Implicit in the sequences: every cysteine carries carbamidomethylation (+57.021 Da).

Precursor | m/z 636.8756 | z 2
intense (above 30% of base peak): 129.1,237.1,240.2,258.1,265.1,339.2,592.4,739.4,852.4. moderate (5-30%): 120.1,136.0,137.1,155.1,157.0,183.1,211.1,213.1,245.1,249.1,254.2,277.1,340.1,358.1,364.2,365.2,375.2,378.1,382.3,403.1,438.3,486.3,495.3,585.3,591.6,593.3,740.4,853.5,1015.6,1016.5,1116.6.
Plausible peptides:
#1 GVTYLFPIQVK(+8.01) (0.99)
Precursor mass error: -0.2 ppm | Bond coverage: 9 of 10 | Organism: Homo sapiens | Stretches of unproven order: G1-V2
Identified fragments: 155.1 (y1); 254.2 (y2); 382.3 (y3); 495.3 (y4); 592.4 (y5); 739.4 (y6); 852.4 (y7); 1015.6 (y8); 1116.6 (y9); 157.0 (b2); 258.1 (b3); 237.1 (y2-NH3); 364.2 (y3-H2O); 365.2 (y3-NH3); 240.2 (b3-H2O); 403.1 (b4-H2O); 129.1 (a2); 120.1 (Imm-F); 136.0 (Imm-Y); 593.3 (y5+i); 740.4 (y6+i); 853.5 (y7+i); 1016.5 (y8+i)

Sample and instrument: The origin of the sample is Homo sapiens. The spectra were recorded on Orbitrap Fusion. Fragment masses are of low resolution, good to about 0.5 m/z.